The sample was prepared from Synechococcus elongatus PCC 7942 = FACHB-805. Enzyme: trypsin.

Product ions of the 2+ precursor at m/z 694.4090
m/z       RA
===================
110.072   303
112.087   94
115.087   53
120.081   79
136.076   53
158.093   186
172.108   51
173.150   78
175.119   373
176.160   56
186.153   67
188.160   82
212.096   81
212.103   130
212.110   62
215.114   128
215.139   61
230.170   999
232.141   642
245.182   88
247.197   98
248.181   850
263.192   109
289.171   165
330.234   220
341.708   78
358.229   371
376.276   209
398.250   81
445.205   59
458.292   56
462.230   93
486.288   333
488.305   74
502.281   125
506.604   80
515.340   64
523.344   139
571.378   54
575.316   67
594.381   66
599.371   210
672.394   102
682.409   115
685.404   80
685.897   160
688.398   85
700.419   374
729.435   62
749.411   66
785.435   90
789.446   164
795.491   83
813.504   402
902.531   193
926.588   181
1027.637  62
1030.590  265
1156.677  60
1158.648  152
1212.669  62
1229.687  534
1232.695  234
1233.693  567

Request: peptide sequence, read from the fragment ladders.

The precursor ion (m/z 694.4090, charge 2+) has a neutral mass of 1386.803 Da.

y series | from C-terminus | start H2O + H+ (19.018):
y1 175.119: +156.101 = R
y2 232.141: +57.022 = G
y4 462.230: +230.089 = a gap that could be E + T, or M + V
y5 575.316: +113.086 = L/I
y6 688.398: +113.082 = L/I
y7 789.446: +101.048 = T
y8 902.531: +113.085 = L/I
y9 1030.590: +128.059 = Q
Between the last y ion and the whole peptide (MH+): 357.22 = Q with the terminal +229.16

We read the b series from the N-terminus, starting from a proton (1.007):
b1 358.229: +357.222 = Q with the terminal +229.16
b2 486.288: +128.059 = Q
b3 599.371: +113.083 = L/I
b4 700.419: +101.048 = T
b5 813.504: +113.085 = L/I
b6 926.588: +113.084 = L/I
b7 1027.637: +101.049 = T
b8 1156.677: +129.040 = E
Mass difference, last b ion to MH+ minus H2O: 213.12 = a gap that could be G + R, or N + V

Peptide: (tmt)-QQLTLITEGR | calculated mass: 1386.803 Da. The ladders do not distinguish L from I.

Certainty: 99%
Peak annotations: 112.087 imm. R-NH3; 158.093 y1-NH3; 175.119 y1; 215.114 y2-NH3; 215.139 int(LT); 230.170 whole tag; 232.141 y2; 330.234 a1; 358.229 b1; 445.205 y4-NH3; 458.292 a2; 462.230 y4; 486.288 b2; 571.378 a3; 575.316 y5; 599.371 b3; 682.409 b4-H2O; 685.404 precursor-H2O 2+; 685.897 precursor-NH3 2+; 688.398 y6; 700.419 b4; 789.446 y7; 795.491 b5-H2O; 813.504 b5; 902.531 y8; 926.588 b6; 1027.637 b7; 1030.590 y9; 1156.677 b8